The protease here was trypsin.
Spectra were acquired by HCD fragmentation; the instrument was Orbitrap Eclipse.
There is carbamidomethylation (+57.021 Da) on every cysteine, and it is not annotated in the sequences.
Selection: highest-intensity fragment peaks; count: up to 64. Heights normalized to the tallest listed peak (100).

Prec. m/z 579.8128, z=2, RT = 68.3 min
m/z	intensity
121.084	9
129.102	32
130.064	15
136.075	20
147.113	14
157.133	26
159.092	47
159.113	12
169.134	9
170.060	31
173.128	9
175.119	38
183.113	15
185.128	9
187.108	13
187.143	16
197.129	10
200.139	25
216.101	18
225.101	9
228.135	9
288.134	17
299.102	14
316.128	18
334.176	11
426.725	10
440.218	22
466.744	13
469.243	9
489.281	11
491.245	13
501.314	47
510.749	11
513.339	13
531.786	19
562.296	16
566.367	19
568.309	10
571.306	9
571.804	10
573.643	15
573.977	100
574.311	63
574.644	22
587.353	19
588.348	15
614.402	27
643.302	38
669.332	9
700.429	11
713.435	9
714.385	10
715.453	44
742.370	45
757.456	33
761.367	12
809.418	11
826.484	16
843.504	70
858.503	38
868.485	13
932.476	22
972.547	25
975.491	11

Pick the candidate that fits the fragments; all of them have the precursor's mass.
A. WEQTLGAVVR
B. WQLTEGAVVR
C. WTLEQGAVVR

WEQTLGAVVR, candidate A.

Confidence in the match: 99%
Explained peaks:
- 159.09: immonium W
- 175.12: y1
- 228.14: GAV internal
- 288.13: a2
- 316.13: b2
- 501.31: y5
- 571.31: precursor-NH3++
- 571.80: precursor-NH3++ M+1
- 614.40: y6
- 715.45: y7
- 826.48: y8-NH3
- 843.50: y8
- 972.55: y9
Likely co-fragmented peptide: LRDEEVHTGLGELLR/3 at m/z 579.65, with y5 587.35, b5 643.30, b6 742.37, y7 757.46, y8 858.50